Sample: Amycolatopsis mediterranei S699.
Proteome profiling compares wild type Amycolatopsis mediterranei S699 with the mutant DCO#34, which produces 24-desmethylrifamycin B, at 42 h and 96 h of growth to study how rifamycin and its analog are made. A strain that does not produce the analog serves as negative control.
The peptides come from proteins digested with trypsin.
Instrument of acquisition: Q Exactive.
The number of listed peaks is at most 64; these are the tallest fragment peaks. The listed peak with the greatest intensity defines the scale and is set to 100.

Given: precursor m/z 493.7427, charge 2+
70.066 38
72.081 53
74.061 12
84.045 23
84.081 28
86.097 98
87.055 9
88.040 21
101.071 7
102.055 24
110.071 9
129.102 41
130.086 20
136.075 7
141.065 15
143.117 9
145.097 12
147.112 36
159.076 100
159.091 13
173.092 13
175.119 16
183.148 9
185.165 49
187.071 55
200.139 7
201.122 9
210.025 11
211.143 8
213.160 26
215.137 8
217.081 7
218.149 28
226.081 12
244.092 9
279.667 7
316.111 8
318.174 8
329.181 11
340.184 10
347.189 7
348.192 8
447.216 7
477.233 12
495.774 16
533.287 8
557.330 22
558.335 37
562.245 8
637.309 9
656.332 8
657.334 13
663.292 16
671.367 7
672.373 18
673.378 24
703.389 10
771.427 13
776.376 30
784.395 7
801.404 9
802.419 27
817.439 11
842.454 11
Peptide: DAENPLEAK (confidence 99%)
PTMs: none
Formula: C41H67N11O17
Monoisotopic mass: 985.4716 Da
Precursor mass error: -0.8 ppm
Explained intensity: 49%
Bonds covered: 6 of 8
Protein match: Succinate--CoA ligase [ADP-forming] subunit beta (sucC, A0A9R0NRH5)
Organism: Amycolatopsis mediterranei
Residues the ladder does not order: D1-A2, P5-L6
Explained peaks: 70.066 immonium P, 84.045 immonium E-H2O, 84.081 immonium K-NH3, 86.097 immonium L/I, 87.055 immonium N, 88.040 a1, 102.055 immonium E, 129.102 y1-H2O, 130.086 y1-NH3, 147.112 y1, 159.076 a2, 187.071 b2, 200.139 y2-H2O, 201.122 y2-NH3, 218.149 y2, 316.111 b3, 329.181 y3-H2O, 340.184 int(PLE), 347.189 y3, 557.330 y5, 671.367 y6